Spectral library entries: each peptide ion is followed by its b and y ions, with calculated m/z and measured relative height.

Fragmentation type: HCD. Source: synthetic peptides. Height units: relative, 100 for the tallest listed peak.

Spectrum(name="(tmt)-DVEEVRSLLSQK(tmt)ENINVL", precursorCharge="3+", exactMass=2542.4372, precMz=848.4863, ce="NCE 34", mz=[132.102,231.170,345.197,444.266,479.264,522.780,573.308,579.322,635.864,679.380,702.351,743.409,801.419,921.554,922.038,957.520,986.075,986.559,1043.581,1050.597,1058.641,1100.123,1157.144,1157.636,1270.720,1273.731], intensity=[6,12,85,27,30,6,48,12,15,3,100,6,24,48,39,9,9,15,33,9,6,24,12,27,9,6], ion=["y1","y2","b1","b2","b6²⁺","b7²⁺","b3","b8²⁺","b9²⁺","b10²⁺","b4","b11²⁺","b5","y14²⁺","b12²⁺","b6","y15²⁺","b13²⁺","b14²⁺","y16²⁺","y7","b15²⁺","b16²⁺","b8","b9","y9"])

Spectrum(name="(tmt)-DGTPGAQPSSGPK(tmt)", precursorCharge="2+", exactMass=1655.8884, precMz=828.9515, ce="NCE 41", mz=[345.197,376.276,402.219,473.328,503.266,530.350,617.382,657.341,704.414,728.378,801.467,856.436,929.525,1057.584,1154.637], intensity=[52,14,25,39,53,28,18,21,13,29,100,30,5,6,22], ion=["b1","y1","b2","y2","b3","y3","y4","b5","y5","b6","y6","b7","y7","y9","y10"])

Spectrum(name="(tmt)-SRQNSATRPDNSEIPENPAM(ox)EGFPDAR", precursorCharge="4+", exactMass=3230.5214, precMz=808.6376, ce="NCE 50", mz=[175.119,181.095,229.622,237.155,246.156,317.202,358.206,361.183,401.722,437.241,448.239,458.236,473.303,486.253,487.764,558.278,565.815,601.362,605.304,614.341,662.326,671.338,671.855,709.352,715.405,728.876,772.392,791.368,814.394,836.914,857.408,873.474,893.456,945.420,974.522,1006.503,1063.525,1285.609], intensity=[30,1,1,1,100,4,1,2,2,2,9,10,6,2,2,10,5,1,3,4,17,3,28,2,2,3,3,10,20,16,2,2,1,9,4,3,1,1], ion=["y1","y3²⁺","y4²⁺","b2²⁺","y2","b1","b4²⁺","y3","b5²⁺","b6²⁺","b10³⁺","y4","b2","b11³⁺","b7²⁺","b13³⁺","b8²⁺","b3","y5","b9²⁺","y6","b16³⁺","b10²⁺","b17³⁺","b4","b11²⁺","b12²⁺","y7","b20³⁺","b13²⁺","b21³⁺","b6","b14²⁺","y17²⁺","b7","b16²⁺","b17²⁺","b21²⁺"])

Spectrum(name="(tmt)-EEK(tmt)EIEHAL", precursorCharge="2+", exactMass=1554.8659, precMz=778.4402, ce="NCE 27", mz=[340.198,359.213,469.241,487.782,488.255,544.324,582.325,608.845,677.374,711.367,712.893,974.556,1068.625,1087.640,1197.668,1216.682], intensity=[18,4,6,4,5,5,3,31,100,2,99,5,3,6,2,12], ion=["y3","b1","y4","b4²⁺","b2","b5²⁺","y5","b6²⁺","b7²⁺","y6","b8²⁺","b4","y7","b5","y8","b6"])

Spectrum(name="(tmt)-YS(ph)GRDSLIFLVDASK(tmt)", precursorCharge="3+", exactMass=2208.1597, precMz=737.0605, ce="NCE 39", mz=[376.276,387.181,393.234,444.694,463.308,488.210,534.345,544.752,601.294,649.372,674.829,731.371,748.440,825.475,838.418,861.524,1008.593,1121.677], intensity=[51,4,6,7,44,12,87,22,55,100,44,21,66,16,10,25,15,5], ion=["y1","b4²⁺","b1","b5²⁺","y2","b6²⁺","y3","b7²⁺","b8²⁺","y4","b9²⁺","b10²⁺","y5","y13²⁺","b12²⁺","y6","y7","y8"])